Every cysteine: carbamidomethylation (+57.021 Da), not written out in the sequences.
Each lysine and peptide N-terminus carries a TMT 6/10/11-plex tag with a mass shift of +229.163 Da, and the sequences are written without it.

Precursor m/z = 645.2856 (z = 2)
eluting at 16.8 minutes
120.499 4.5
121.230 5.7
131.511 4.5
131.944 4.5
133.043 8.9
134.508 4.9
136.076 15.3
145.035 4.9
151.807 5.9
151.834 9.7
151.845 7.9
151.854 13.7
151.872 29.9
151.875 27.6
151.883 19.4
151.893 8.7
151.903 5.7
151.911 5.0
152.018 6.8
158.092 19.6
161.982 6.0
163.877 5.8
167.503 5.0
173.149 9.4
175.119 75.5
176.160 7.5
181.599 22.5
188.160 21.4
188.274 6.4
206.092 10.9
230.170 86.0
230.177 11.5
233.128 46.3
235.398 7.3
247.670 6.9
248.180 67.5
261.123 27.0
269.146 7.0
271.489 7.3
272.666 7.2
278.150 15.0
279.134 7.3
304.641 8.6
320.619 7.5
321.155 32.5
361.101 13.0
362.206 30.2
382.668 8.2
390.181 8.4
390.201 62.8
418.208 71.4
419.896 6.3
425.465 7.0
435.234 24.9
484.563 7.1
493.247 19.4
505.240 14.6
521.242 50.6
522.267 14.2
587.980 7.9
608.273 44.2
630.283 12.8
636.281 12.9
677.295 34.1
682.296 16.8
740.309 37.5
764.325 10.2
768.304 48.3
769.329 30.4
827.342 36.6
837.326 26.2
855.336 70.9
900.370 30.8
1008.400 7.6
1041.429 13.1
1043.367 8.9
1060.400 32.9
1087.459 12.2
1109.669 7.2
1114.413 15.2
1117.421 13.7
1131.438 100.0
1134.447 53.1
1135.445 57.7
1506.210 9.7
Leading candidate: CMSCSPYR (prob. 0.99)
PTMs: only the fixed ones; Mass error: +0.1 ppm; Share of listed intensity explained: 48%; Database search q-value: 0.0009; Protein: Receptor-type tyrosine-protein phosphatase zeta (Ptprz1, Q62656); Organism: Rattus norvegicus
Fragment annotation: 133.043 is imm. C(cam), 136.076 is imm. Y, 158.092 is y1-NH3+, 175.119 is y1+, 230.170 is whole tag, 321.155 is y2-NH3+, 362.206 is a1+, 390.201 is b1+, 418.208 is y3-NH3+, 435.234 is y3+, 493.247 is a2+, 505.240 is y4-NH3+, 521.242 is b2+, 522.267 is y4+, 608.273 is b3+, 636.281 is prec-H2O++, 682.296 is y5+, 740.309 is a4+, 768.304 is b4+, 769.329 is y6+, 827.342 is a5+, 837.326 is b5-H2O+, 855.336 is b5+, 900.370 is y7+

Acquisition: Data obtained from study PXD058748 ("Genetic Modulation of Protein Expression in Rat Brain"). Sample source (organism): Rattus norvegicus. Sample details: material: whole brain. Protease used: trypsin. Fragmentation was carried out by HCD, with Orbitrap Fusion as the instrument.